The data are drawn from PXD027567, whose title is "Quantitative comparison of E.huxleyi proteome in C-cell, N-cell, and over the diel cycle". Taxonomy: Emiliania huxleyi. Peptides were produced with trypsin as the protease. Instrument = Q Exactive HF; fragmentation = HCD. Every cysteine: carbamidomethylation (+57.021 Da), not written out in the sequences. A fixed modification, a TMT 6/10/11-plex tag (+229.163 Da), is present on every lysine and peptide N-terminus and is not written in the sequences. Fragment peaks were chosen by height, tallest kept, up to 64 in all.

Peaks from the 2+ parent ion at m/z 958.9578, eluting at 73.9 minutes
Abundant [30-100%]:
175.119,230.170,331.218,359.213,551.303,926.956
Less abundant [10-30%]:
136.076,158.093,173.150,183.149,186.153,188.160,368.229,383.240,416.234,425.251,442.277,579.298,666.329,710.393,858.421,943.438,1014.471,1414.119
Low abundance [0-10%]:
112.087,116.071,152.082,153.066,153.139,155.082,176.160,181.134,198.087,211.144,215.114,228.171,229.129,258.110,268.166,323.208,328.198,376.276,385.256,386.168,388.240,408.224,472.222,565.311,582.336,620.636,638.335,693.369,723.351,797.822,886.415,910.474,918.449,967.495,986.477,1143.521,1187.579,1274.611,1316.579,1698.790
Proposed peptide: EGYSGYGAEQGM[Oxidation]GPLR
Estimated confidence: firm, 99%
Mods: oxidation on M12
Monoisotopic mass: 1915.8937 Da
Backbone bonds with an ion: 12 of 15
Annotated peaks: 112.087 is imm. R-NH3, 136.076 is imm. Y, 155.082 is GP internal, 158.093 is y1-NH3, 175.119 is y1, 183.149 is PL-CO internal, 211.144 is PL internal, 230.170 is tag ion, 258.110 is EQ internal, 268.166 is GPL internal, 331.218 is a1, 359.213 is b1, 368.229 is y3-NH3, 385.256 is y3, 386.168 is GAEQ internal, 388.240 is a2, 416.234 is b2, 425.251 is y4-NH3, 442.277 is y4, 551.303 is a3, 579.298 is b3, 582.336 is y6-CH4SO, 638.335 is a4, 666.329 is b4, 710.393 is y7-CH4SO, 723.351 is b5, 858.421 is a6, 886.415 is b6, 910.474 is y9-CH4SO, 926.956 is p-CH4SO^2, 943.438 is b7, 967.495 is y10-CH4SO, 986.477 is a8, 1014.471 is b8, 1143.521 is b9, 1187.579 is y12-CH4SO, 1274.611 is y13-CH4SO